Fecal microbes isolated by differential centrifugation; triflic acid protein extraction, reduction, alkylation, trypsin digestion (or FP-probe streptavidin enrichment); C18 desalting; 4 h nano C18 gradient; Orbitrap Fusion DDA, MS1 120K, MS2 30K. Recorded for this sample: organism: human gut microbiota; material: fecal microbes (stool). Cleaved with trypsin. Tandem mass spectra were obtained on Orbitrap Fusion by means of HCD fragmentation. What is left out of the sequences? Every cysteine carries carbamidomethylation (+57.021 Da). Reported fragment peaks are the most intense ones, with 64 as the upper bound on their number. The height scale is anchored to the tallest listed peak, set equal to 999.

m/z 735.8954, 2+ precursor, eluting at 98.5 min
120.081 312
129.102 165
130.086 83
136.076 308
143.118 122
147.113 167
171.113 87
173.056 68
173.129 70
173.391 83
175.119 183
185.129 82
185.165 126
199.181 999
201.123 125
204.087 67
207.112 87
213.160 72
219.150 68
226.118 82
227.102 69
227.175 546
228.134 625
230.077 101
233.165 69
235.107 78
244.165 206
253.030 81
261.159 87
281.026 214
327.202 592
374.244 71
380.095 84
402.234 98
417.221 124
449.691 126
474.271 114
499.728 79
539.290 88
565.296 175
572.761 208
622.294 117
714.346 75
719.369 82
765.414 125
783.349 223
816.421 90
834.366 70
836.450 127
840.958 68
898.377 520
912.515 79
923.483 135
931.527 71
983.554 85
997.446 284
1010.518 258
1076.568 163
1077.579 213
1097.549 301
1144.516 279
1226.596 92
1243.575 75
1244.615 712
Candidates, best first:
* IIFSSSATVYGTPK | confident
Mods: none; Chemical formula: C68H107N15O21; Backbone bonds with an ion: 10 of 13; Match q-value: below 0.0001
Assignments: a2 199.181, y12 1244.615, y3-H2O 327.202, b2 227.175, immonium F 120.081, immonium Y 136.076, y11 1097.549, y10 1010.518, y2 244.165, y5 565.296, y1 147.113, y1-H2O 129.102, y9 923.483, y8 836.450, y7 765.414, int(TV) 201.123, y4 402.234, y12-H2O 1226.596, int(IF) 261.159, int(FS-CO) 207.112, y1-NH3 130.086, int(FS) 235.107, b3 374.244, int(TV-CO) 173.129, int(IF-CO) 233.165